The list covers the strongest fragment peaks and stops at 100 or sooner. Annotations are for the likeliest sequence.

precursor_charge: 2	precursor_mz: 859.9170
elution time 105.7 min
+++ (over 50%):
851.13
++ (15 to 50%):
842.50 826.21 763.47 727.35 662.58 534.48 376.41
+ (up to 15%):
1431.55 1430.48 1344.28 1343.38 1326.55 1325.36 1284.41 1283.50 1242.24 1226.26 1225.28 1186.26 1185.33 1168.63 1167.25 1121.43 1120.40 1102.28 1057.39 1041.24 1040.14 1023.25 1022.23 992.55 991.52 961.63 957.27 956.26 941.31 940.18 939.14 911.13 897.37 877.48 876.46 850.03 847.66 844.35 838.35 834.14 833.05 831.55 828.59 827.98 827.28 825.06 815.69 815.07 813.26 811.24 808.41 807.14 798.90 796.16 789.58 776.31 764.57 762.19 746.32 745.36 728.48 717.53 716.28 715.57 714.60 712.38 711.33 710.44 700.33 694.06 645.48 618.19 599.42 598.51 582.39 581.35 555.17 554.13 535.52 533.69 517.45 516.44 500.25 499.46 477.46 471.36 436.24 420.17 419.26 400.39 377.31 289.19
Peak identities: {"376.41": "y(1)", "477.46": "y(2)", "534.48": "y(3)", "662.58": "y(4)", "763.47": "y(5)", "876.46": "y(6)", "991.52": "y(7)", "1120.40": "y(8)", "1283.50": "y(9)", "956.26": "b(7)", "1057.39": "b(8)", "1185.33": "b(9)", "1343.38": "b(11)", "745.36": "y(5)-H2O", "582.39": "b(4)-NH3", "711.33": "b(5)-NH3", "826.21": "b(6)-NH3", "1325.36": "b(11)-H2O", "1326.55": "b(11)-NH3", "851.13": "precursor-H2O^2", "377.31": "y(1) iso1", "535.52": "y(3) iso1", "712.38": "b(5)-NH3 iso1", "764.57": "y(5) iso1", "827.28": "b(6)-NH3 iso1", "877.48": "y(6) iso1", "957.27": "b(7) iso1", "992.55": "y(7) iso1", "1121.43": "y(8) iso1", "1186.26": "b(9) iso1", "1284.41": "y(9) iso1", "1344.28": "b(11) iso1"}
Suggested sequence: QC(+57.02)FYEDITQGTK(+229.16)
Probability: 0.99
Could also be: none
Mods: carbamidomethylation on C2 and a TMT 6/10/11-plex tag on K12 | Theoretical neutral mass: 1717.8184 Da | Error: +0.6 ppm | Matched intensity: 59% | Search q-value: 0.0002 | From protein: Transmembrane emp24 domain-containing protein 7 (Tmed7, D3YZZ5) | Species: Mus musculus | Order not fixed by the main ion series: Q1-F3

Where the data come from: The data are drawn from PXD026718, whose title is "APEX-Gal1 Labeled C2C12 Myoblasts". In terms of species, the sample is from Mus musculus. Conditions of this sample: strain: C2C12; material: myoblast cells; treatment: APEX-galectin-1 proximity labeling; extract: streptavidin enrichment of biotinylated proteins. Digestion enzyme: trypsin. The instrument was Orbitrap Fusion, and the fragmentation method was CID. Fragments were measured at unit resolution, so match them within 0.5 m/z.